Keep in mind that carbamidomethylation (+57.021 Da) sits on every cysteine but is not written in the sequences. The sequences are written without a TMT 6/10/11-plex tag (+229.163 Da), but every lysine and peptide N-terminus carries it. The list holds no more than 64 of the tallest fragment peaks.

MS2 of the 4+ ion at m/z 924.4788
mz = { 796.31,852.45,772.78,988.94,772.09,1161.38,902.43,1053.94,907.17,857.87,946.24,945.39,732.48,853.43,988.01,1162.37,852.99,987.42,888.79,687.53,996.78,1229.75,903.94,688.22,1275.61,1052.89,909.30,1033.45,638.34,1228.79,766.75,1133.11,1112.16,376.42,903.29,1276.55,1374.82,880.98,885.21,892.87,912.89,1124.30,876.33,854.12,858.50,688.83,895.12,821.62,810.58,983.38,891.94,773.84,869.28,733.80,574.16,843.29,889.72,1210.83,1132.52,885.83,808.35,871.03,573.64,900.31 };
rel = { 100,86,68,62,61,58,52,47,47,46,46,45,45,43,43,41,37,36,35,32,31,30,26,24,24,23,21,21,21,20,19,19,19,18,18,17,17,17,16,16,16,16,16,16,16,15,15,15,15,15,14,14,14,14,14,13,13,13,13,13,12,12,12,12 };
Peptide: VSIDEEMLEVGDCVSVIPDDSSKPLYLAR
Probability: 90%
Runners-up: none
Mods: only the fixed ones
Chemical formula: C155[13C]8H266N36[15N]2O54S2
Precursor mass error: -0.7 ppm
Intensity explained: 27%
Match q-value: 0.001
From protein: DNA (cytosine-5)-methyltransferase 1 (Dnmt1, P13864)
Taxon: Mus musculus
Measured neutral mass: 3693.886 Da
Fragment matches:
732.48	y6
852.45	y13++
945.39	y15++
1132.52	y18++
1161.38	y19++
1210.83	y20++
1033.45	b7
1275.61	b9
1374.82	b10
996.78	b16++
1052.89	b17++
987.42	b16-H2O++
902.43	b6 or y14++
1276.55	b9 isotope

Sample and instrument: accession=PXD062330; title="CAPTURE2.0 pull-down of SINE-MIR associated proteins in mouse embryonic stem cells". Sample source (organism): Mus musculus. Conditions of this sample: strain: embryonic stem cells; material: cells; extract: CAPTURE2.0 biotin pull-down (biotinylated dCas9 with MIR-targeting sgRNAs). The enzyme used for digestion was trypsin. The instrument in this experiment was Orbitrap Eclipse; ions were fragmented by CID. Fragment masses are of low resolution, good to about 0.5 m/z.